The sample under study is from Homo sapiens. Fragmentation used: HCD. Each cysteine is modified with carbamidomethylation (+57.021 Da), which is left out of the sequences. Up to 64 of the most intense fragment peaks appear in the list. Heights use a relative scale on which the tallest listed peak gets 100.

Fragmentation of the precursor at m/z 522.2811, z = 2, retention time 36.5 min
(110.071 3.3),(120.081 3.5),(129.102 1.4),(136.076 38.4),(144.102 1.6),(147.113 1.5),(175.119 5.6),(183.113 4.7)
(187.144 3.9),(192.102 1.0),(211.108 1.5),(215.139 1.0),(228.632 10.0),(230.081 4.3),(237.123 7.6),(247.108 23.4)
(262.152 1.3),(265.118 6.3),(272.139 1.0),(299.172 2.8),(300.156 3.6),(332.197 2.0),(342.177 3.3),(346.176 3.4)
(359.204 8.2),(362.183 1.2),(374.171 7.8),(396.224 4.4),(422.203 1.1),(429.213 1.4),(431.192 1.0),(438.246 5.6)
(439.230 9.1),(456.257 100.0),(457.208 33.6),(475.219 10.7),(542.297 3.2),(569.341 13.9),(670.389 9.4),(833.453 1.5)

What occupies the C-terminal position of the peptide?
R (arginine).

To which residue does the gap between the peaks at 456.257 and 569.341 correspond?
The gap is 113.084, which matches leucine or isoleucine (L/I), residue mass 113.084.

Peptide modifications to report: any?
Yes, it has cyclisation to pyroglutamate on the N-terminus.

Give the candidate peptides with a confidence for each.
(-17.03)-QVYTLPPSR
Chance of being right: 99%
Other possibilities: none close

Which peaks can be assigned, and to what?
y(4) (456.26), imm(Y) (136.08), b(4)-H2O (457.21), internal-YT-H2O (247.11), y(5) (569.34), b(4) (475.22), y(4)²⁺ (228.63), y(6) (670.39), y(4)-NH3 (439.23), y(3) (359.20), b(3) (374.17), internal-YT-CO (237.12), internal-YT (265.12), y(4)-H2O (438.25), y(1) (175.12), a(2) (183.11), internal-TL-CO (187.14), a(3) (346.18), y(3)-NH3 (342.18), b(2) (211.11), y(7) (833.45), y(2) (262.15), internal-TL (215.14)

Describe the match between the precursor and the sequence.
m/z calculated: 522.2796. Resulting error: +2.8 ppm.

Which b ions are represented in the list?
b2, b3 and b4.